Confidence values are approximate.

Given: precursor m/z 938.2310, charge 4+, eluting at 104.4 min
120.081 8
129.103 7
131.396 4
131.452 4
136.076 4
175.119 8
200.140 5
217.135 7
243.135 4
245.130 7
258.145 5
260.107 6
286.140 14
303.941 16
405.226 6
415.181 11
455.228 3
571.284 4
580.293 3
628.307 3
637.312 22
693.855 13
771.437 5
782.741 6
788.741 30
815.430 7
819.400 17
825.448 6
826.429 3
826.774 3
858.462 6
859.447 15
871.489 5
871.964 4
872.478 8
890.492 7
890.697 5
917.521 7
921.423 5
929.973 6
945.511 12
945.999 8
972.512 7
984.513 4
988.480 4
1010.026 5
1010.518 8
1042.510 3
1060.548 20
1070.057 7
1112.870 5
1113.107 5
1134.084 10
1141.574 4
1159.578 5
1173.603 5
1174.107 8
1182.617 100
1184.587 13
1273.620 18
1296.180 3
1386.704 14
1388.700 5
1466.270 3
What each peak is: 120.081 [immonium F], 175.119 [y1], 200.140 [y3-NH3^2+], 217.135 [internal PF-CO], 243.135 [internal IE], 245.130 [internal PF], 258.145 [a3], 286.140 [b3], 405.226 [internal PGHI], 415.181 [b4], 455.228 [internal PGSVN], 571.284 [b12-H2O^2+], 580.293 [b12^2+], 628.307 [b13-H2O^2+], 637.312 [b13^2+], 693.855 [b14^2+], 771.437 [y6], 788.741 [y20^3+], 815.430 [y14^2+], 819.400 [b8], 826.429 [y21^3+], 858.462 [y7], 871.964 [y15^2+], 945.511 [y16^2+], 1010.026 [y17^2+], 1042.510 [b11-H2O], 1060.548 [y18^2+], 1134.084 [y19^2+], 1141.574 [b12-H2O], 1159.578 [b12], 1173.603 [y20-H2O^2+], 1174.107 [y20-NH3^2+], 1182.617 [y20^2+], 1273.620 [b13], 1296.180 [y22^2+], 1386.704 [b14], 1466.270 [y26^2+]
ID: DGIEPGHIPGSVNIPFTEFLTNEGLEKSPEEIKR
Match probability: 90%
Error: +0.0 ppm; Explained intensity: 69%; Precursor neutral mass: 3748.895 Da; Residues whose order the peaks leave open: D1-I3, P5-I8, P9-V12, T21-K27, P29-K33

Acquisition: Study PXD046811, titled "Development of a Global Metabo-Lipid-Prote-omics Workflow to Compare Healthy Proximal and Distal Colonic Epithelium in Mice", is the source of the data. The origin of the sample is Mus musculus. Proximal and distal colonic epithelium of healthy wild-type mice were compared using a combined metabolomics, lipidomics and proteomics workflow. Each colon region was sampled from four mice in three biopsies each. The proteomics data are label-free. The sample: genotype: wild type; health: healthy. The protease here was trypsin. Which instrument and fragmentation? Q Exactive HF-X and HCD.